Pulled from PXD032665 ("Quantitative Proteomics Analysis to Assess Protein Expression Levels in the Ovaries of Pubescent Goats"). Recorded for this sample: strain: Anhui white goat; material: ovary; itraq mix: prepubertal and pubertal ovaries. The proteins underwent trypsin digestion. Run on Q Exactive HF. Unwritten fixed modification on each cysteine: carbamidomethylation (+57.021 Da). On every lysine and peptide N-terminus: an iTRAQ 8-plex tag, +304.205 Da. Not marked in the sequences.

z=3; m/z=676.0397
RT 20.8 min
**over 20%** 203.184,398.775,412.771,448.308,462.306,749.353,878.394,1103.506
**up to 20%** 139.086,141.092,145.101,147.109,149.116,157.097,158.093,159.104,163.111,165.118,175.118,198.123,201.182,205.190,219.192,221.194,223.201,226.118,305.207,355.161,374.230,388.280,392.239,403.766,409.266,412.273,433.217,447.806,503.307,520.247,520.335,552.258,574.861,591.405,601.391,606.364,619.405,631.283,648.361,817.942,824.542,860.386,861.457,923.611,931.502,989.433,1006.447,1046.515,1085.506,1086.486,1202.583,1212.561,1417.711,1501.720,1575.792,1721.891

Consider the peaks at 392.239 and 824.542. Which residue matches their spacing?
The residue matching the gap of 432.303 is lysine (K) with an iTRAQ 8-plex tag, residue mass 432.300.

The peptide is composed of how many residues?
The peptide has 14 residues.

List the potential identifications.
1. SKVPQETQSGGGSR: very strong

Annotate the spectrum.
175.118	y1
433.217	y5
520.247	y6
749.353	y8
878.394	y9
1006.447	y10
1103.506	y11
552.258	y11^2+
1202.583	y12
817.942	y13^2+
392.239	b1
824.542	b2
412.771	b2^2+
923.611	b3
462.306	b3^2+
574.861	b5^2+
158.093	y1-NH3
631.283	y7-NH3
860.386	y9-H2O
989.433	y10-NH3
1085.506	y11-H2O
1086.486	y11-NH3
403.766	b2-H2O^2+
198.123	internal PQ-CO
226.118	internal PQ
355.161	internal PQE

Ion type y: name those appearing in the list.
y1, y5, y6, y8, y9, y10, y11, y12 and y13.